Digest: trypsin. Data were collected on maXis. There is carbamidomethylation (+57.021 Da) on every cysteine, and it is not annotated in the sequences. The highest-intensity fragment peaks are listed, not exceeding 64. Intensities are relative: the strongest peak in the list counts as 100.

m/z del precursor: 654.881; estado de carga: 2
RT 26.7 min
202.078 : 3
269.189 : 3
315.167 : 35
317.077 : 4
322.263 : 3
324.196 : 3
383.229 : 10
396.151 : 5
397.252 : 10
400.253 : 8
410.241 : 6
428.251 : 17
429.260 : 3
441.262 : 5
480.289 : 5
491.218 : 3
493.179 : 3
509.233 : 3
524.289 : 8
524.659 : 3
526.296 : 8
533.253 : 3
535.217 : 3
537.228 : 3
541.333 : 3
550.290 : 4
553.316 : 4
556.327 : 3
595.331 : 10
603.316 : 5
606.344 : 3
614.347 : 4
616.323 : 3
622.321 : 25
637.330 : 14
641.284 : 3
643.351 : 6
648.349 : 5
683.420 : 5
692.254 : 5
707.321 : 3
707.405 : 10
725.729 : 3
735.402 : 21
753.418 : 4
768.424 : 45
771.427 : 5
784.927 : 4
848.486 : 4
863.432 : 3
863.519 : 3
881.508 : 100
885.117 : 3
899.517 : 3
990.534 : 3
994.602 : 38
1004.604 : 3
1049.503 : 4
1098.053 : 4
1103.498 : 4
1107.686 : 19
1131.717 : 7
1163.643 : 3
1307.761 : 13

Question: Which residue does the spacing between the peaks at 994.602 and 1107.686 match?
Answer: The step is 113.084; leucine or isoleucine (L/I) has residue mass 113.084 and matches it.

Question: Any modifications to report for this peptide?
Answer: Modifications to report: none.

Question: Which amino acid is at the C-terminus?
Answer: Lysine, K.

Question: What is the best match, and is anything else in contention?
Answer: SNLIILEEHLK - confident

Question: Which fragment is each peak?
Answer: b3 = 315.167, internal EEH = 396.151, y3 = 397.252, a4 = 400.253, b4-H2O = 410.241, b4 = 428.251, y7 2+ = 441.262, internal LEEH = 509.233, y4 = 526.296, b5 = 541.333, y5-H2O = 637.330, y6 = 768.424, y7 = 881.508, y8 = 994.602, y9 = 1107.686

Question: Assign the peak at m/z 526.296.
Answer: m/z: 526.296 | Ion: y4 | Description: the last 4 residues (EHLK), charge 1+

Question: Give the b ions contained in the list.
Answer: b3, b4 and b5.